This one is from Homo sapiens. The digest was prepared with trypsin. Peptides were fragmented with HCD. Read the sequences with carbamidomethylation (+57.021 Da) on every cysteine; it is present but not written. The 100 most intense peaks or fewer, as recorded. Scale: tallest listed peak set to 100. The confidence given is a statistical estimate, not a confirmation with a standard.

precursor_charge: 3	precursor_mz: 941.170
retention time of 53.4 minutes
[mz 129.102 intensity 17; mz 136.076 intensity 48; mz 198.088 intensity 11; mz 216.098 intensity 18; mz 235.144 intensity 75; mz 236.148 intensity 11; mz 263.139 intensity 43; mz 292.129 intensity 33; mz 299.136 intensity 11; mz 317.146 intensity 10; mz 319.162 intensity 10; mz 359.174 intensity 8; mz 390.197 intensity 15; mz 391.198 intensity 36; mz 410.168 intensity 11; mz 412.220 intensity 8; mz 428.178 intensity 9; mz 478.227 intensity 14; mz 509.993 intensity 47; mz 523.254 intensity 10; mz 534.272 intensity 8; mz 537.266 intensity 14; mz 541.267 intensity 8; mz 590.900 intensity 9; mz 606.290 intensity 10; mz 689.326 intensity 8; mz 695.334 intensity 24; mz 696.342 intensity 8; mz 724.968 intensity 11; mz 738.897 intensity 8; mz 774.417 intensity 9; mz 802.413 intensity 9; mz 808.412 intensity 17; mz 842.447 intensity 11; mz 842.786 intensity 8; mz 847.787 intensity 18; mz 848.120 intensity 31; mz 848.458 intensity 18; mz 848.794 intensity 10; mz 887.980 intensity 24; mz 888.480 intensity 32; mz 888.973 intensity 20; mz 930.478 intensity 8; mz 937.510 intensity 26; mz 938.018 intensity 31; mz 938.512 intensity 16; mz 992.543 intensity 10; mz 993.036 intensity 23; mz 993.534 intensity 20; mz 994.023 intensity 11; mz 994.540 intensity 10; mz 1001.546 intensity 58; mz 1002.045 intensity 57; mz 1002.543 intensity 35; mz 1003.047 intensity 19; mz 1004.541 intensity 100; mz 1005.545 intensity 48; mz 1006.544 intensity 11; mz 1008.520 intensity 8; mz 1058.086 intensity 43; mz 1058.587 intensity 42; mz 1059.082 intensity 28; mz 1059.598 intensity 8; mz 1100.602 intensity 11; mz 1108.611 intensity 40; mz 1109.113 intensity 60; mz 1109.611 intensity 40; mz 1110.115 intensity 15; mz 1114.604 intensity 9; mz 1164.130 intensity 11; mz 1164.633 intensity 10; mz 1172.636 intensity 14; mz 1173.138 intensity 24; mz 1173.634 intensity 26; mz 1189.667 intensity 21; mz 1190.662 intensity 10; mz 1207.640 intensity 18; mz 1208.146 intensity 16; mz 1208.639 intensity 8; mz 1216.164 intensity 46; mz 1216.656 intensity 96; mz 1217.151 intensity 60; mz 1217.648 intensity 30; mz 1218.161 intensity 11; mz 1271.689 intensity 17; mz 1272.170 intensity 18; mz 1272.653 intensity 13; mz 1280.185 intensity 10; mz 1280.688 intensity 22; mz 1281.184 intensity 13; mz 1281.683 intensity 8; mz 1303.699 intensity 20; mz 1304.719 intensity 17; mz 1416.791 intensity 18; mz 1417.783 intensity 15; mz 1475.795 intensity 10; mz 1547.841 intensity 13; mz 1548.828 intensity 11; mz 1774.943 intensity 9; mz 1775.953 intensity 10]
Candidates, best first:
  VYQSQTIQVNLMLNGKPVISAFAGDK: almost certain, 99%
PTMs: none
Chemical formula: C126H205N33O38S
Matched intensity: 83%
Backbone bonds with an ion: 19 of 25
Protein: Cerebellin-4 (CBLN4, Q9NTU7)
Precursor neutral mass: 2820.488 Da
Fragment matches: 319.162 [y3] | 390.197 [y4] | 537.266 [y5] | 695.334 [y7] | 808.412 [y8] | 1004.541 [y10] | 1189.667 [y12] | 1303.699 [y13] | 1416.791 [y14] | 1547.841 [y15] | 774.417 [y15(2+)] | 1774.943 [y17] | 887.980 [y17(2+)] | 937.510 [y18(2+)] | 1001.546 [y19(2+)] | 1058.086 [y20(2+)] | 1108.611 [y21(2+)] | 1172.636 [y22(2+)] | 1216.164 [y23(2+)] | 1280.185 [y24(2+)] | 263.139 [b2] | 391.198 [b3] | 478.227 [b4] | 606.290 [b5] | 1216.656 [b22(2+)] | 1280.688 [b24(2+)] | 129.102 [y1-18] | 992.543 [y19-18(2+)] | 993.036 [y19-17(2+)] | 1164.130 [y22-17(2+)] | 689.326 [b6-18] | 802.413 [b7-18] | 930.478 [b8-18] | 1207.640 [b22-18(2+)] | 1271.689 [b24-18(2+)] | 1272.170 [b24-17(2+)] | 235.144 [a2] | 198.088 [int(QS-18)] | 216.098 [int(QS)] | 292.129 [int(YQ)] | 299.136 [int(SQT-18)] | 317.146 [int(SQT)] | 359.174 [int(NLM)] | 136.076 [immonium Y] | 236.148 [a2+i] | 696.342 [y7+i] | 888.480 [y17(2+)+i] | 938.018 [y18(2+)+i] | 938.512 [y18(2+)+2i] | 993.534 [y19-17(2+)+i] | 1002.045 [y19(2+)+i] | 1002.543 [y19(2+)+2i] | 1003.047 [y19(2+)+3i] | 1005.545 [y10+i] | 1006.544 [y10+2i] | 1058.587 [y20(2+)+i] | 1059.082 [y20(2+)+2i] | 1109.113 [y21(2+)+i] | 1109.611 [y21(2+)+2i] | 1110.115 [y21(2+)+3i] | 1164.633 [y22-17(2+)+i] | 1173.138 [y22(2+)+i] | 1173.634 [y22(2+)+2i] | 1190.662 [y12+i] | 1208.146 [b22-18(2+)+i] | 1208.639 [b22-18(2+)+2i] | 1217.151 [b22(2+)+i] | 1217.648 [b22(2+)+2i] | 1281.184 [b24(2+)+i] | 1281.683 [b24(2+)+2i] | 1417.783 [y14+i] | 1775.953 [y17+i]